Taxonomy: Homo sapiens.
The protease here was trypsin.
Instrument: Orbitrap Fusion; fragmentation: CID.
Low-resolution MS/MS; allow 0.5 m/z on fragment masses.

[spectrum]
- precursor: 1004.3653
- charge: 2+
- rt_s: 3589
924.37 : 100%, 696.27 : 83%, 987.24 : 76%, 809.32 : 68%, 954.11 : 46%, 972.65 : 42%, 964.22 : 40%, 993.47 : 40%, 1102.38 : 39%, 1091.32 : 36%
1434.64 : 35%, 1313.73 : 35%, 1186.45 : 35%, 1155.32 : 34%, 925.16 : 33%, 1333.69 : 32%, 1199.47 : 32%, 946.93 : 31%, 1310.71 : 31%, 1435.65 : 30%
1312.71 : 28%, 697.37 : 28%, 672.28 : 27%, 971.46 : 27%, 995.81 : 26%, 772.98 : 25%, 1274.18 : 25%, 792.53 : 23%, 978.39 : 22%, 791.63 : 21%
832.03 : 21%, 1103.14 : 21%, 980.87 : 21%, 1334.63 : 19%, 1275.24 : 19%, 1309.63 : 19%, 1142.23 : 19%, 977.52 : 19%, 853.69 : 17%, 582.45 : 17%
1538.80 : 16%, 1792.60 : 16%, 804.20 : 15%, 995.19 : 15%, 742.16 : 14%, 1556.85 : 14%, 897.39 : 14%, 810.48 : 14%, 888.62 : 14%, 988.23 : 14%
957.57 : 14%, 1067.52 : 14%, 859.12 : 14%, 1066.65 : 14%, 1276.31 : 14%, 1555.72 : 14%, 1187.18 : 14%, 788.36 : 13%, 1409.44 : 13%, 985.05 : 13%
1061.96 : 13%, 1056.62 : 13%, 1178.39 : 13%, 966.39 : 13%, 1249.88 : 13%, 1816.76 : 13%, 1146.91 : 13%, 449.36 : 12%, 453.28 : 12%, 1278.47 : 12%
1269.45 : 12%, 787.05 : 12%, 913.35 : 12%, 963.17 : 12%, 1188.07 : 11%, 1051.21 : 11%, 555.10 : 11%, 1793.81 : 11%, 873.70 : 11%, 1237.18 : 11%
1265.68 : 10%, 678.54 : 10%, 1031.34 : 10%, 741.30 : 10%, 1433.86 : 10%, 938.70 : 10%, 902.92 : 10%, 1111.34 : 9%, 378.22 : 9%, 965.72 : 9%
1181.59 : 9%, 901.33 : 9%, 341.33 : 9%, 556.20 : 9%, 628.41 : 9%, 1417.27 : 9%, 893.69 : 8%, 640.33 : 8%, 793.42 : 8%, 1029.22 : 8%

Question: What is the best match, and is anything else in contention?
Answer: TNDDQTM[Oxidation]C[Methylthio]LDINEC[Methylthio]ER (0.99)

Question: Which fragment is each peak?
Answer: 453.28 (y3); 582.45 (y4); 696.27 (y5); 697.37 (y5 isotope); 804.20 (b7-H2O); 809.32 (y6); 810.48 (y6 isotope); 924.37 (y7); 954.11 (y15++); 971.46 (b8); 1181.59 (b10-H2O); 1186.45 (y9); 1199.47 (b10); 1312.71 (b11); 1333.69 (y10); 1334.63 (y10 isotope); 1434.64 (y11); 1435.65 (y11 isotope); 1555.72 (b13); 1556.85 (b13 isotope); 1792.60 (y14)

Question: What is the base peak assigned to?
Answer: At m/z 924.37: y7, corresponding to the last 7 residues (DINECER), charge 1+.